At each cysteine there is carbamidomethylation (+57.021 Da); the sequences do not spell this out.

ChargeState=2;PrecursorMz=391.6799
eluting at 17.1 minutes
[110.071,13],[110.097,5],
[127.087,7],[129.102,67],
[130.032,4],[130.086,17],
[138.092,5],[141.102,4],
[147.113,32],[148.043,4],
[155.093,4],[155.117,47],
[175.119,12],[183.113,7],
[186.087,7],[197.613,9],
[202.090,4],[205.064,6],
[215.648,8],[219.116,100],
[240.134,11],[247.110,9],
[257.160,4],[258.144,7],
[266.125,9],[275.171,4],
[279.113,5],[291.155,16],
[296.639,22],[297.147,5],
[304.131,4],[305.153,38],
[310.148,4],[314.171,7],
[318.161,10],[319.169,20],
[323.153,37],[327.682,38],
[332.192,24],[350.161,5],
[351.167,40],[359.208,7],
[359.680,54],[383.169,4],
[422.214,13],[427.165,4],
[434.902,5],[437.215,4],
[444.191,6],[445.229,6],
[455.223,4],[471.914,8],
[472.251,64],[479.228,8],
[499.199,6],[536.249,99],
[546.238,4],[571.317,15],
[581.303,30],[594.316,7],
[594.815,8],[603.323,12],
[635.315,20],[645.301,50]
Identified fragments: 129.102 (y1-H2O); 130.086 (y1-NH3); 147.113 (y1); 183.113 (b2-CH4SO); 219.116 (a2); 240.134 (b3-CH4SO); 247.110 (b2); 257.160 (y2-H2O); 258.144 (y2-NH3); 275.171 (y2); 304.131 (b3); 318.161 (y6(2+)); 332.192 (y3); 359.680 (precursor-CH4SO(2+)); 383.169 (precursor-NH3(2+)); 444.191 (b5-CH4SO); 472.251 (y5-CH4SO); 479.228 (y4); 536.249 (y5); 571.317 (y6-CH4SO); 635.315 (y6)
Top hit: M(ox)VGM(ox)GQK (prob. 0.99)
PTMs: oxidation on M1 and oxidation on M4 | Chemical formula: C30H55N9O11S2 | Share of listed intensity explained: 51% | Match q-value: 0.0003 | Measured neutral mass: 781.345 Da

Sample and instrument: Organisms in this study: Homo sapiens and Mus musculus. Recorded for this sample: strain: C57BL/6; material: cerebellum; genotype: Sacs knockout; extract: whole tissue lysate (8 M urea); method: Orbitrap Exploris 480. Protein cleavage by trypsin. Fragmentation used: HCD.